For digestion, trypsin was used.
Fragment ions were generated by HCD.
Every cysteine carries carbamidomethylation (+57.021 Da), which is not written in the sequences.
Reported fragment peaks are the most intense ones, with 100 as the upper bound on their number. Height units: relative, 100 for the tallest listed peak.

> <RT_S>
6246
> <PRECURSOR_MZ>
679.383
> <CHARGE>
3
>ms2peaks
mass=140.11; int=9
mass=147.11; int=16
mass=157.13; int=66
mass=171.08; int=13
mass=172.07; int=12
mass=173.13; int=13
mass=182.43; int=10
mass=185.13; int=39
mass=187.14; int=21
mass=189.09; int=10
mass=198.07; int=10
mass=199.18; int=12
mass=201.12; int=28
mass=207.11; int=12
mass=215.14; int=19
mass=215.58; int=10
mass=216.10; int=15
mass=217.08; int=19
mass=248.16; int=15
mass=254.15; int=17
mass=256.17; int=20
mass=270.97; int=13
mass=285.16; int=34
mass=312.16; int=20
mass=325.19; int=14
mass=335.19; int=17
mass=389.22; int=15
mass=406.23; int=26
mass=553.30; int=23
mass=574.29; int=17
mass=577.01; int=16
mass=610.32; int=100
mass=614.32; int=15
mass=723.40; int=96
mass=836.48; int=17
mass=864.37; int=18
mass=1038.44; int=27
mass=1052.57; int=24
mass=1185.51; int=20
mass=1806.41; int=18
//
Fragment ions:
147.11  y1
248.16  y2
335.19  y3
406.23  y4
553.30  y5
610.32  y6
723.40  y7
836.48  y8
1052.57  y10
185.13  b2
256.17  b3
325.19  b4-H2O
157.13  a2
171.08  internal ST-H2O
173.13  internal SI-CO
187.14  internal IT-CO
189.09  internal ST
201.12  internal SI
215.14  internal IT
216.10  internal TN
217.08  internal DT
389.22  internal IGFA
Assignment: ALASITNSLLDTIIGFASTK (0.99)
Formula: C91H154N22O30 | Calculated mass: 2035.1201 Da | Share of listed intensity explained: 68% | Observed mass: 2035.127 Da | Residues whose order the peaks leave open: A1-L2, S4-L10, D11-T12